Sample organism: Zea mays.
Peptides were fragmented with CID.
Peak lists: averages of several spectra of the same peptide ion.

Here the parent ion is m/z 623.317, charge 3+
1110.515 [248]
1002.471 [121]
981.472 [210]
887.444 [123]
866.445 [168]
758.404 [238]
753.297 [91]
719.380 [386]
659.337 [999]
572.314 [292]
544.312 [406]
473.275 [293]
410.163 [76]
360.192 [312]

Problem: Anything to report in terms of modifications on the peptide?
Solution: Yes. To report: carbamidomethylation on C3.

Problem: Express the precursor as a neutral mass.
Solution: Take the m/z, subtract 1.00728, multiply what remains by 3, and you get 1866.929 Da.

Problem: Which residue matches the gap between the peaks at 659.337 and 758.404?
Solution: Delta = 99.067; match: valine (V) (residue mass 99.068).

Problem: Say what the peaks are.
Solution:
  360.19 y4
  473.28 y5
  544.31 y6
  659.34 y7
  758.40 y8
  887.44 y9
  1002.47 y10
  572.31 b5
  719.38 b6
  866.45 b7
  981.47 b8
  1110.52 b9
  410.16 int. FFD

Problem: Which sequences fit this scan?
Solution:
1. KAC[Carbamidomethyl]IVFFDEVDAIGGAR (0.99)

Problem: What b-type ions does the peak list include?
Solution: b5, b6, b7, b8 and b9.

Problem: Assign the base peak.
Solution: m/z 659.337 is labelled y7, which refers to the last 7 residues (DAIGGAR), charge 1+.